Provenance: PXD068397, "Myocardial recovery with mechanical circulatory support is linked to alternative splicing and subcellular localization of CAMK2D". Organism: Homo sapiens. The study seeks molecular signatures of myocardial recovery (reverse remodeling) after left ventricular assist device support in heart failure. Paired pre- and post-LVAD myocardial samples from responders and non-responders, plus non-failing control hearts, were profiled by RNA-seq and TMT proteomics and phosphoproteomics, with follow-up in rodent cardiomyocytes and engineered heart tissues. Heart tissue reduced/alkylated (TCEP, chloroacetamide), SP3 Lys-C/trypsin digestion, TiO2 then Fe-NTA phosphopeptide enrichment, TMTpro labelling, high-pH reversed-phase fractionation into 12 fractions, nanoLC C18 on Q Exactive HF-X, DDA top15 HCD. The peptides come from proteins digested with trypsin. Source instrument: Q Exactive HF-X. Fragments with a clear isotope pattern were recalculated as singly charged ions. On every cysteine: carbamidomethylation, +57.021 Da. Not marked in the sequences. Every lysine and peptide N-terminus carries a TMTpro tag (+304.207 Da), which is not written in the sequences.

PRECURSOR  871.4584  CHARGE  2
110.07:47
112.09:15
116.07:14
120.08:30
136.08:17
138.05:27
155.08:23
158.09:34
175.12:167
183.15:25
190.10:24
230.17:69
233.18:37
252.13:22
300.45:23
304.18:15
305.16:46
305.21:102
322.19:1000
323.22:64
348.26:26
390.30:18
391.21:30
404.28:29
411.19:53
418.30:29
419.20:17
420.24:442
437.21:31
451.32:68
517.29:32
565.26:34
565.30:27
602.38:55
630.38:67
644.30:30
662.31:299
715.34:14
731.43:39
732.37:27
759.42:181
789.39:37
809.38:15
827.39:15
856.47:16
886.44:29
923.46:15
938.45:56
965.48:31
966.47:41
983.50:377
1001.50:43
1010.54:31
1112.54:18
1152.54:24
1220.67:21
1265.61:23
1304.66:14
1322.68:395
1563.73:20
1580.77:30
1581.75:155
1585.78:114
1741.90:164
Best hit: DPIEPPGPPTN[Deamidated]FR
P(correct): 0.99
Modifications: deamidation on N11
Formula: C73[13C]7H121N17[15N]2O24
Theoretical neutral mass: 1740.9007 Da
Precursor mass error: +0.9 ppm
Share of listed intensity explained: 72%
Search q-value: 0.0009
Protein match: Titin (TTN, Q8WZ42)
Location: 19419-19431
Taxon: Homo sapiens
Measured neutral mass: 1740.902 Da
Order taken from the database: P8-T10
What each peak is:
- y1, 175.12
- y2, 322.19
- y3, 437.21
- y6, 732.37
- y7, 789.39
- y8, 886.44
- y9, 983.50
- y10, 1112.54
- y12, 1322.68
- b1, 420.24
- b2, 517.29
- b3, 630.38
- b4, 759.42
- b5, 856.47
- b7, 1010.54
- y1-NH3, 158.09
- y2-H2O, 304.18
- y2-NH3, 305.16
- y3-H2O, 419.20
- y6-NH3, 715.34
- y9-H2O, 965.48
- y9-NH3, 966.47
- y12-H2O, 1304.66
- a3, 602.38
- a4, 731.43
- precursor, 1741.90
- int. PG, 155.08
- int. PPG, 252.13
- int. PPTN[Deamidated], 411.19
- int. PGPPTN[Deamidated], 565.26
- imm. R-NH3, 112.09
- imm. F, 120.08
- whole tag, 305.21